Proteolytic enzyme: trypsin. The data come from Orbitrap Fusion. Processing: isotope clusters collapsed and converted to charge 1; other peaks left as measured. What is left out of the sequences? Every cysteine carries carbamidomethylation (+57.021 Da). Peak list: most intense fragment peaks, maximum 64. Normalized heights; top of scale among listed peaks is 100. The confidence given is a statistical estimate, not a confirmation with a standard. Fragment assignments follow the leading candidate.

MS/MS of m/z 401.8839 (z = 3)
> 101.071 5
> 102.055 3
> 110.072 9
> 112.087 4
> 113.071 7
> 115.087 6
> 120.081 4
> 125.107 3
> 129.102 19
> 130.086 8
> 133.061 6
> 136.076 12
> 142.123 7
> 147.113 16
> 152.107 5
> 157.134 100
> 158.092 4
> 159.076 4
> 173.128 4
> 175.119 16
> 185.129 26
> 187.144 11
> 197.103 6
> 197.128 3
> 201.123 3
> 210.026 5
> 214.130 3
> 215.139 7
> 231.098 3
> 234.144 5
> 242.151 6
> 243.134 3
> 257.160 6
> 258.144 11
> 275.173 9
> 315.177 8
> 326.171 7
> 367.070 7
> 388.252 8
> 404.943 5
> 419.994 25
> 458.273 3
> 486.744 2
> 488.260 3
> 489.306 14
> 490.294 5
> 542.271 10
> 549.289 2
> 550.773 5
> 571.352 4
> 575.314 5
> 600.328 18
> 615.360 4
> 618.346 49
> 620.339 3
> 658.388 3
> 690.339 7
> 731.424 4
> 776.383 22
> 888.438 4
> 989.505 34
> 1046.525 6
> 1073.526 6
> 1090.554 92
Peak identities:
175.119 y1+ +R
542.271 y4+ +GFY
776.383 y6+ +PH
989.505 y8+ +GR
1090.554 y9+ +T
215.139 b2+ +LT
158.092 y1-NH3+
486.744 y8-NH3++
1073.526 y9-NH3+
197.128 b2-H2O+
187.144 a2+
315.177 int(TGR)
110.072 imm H
112.087 imm R-NH3
120.081 imm F
136.076 imm Y
Call: LTGRPHGFYR
Probability correct: 0.99
Mods: none
Elemental formula: C55H82N18O13
Measured neutral mass: 1202.630 Da
Order taken from the database: G3-R4, P5-H6, G7-Y9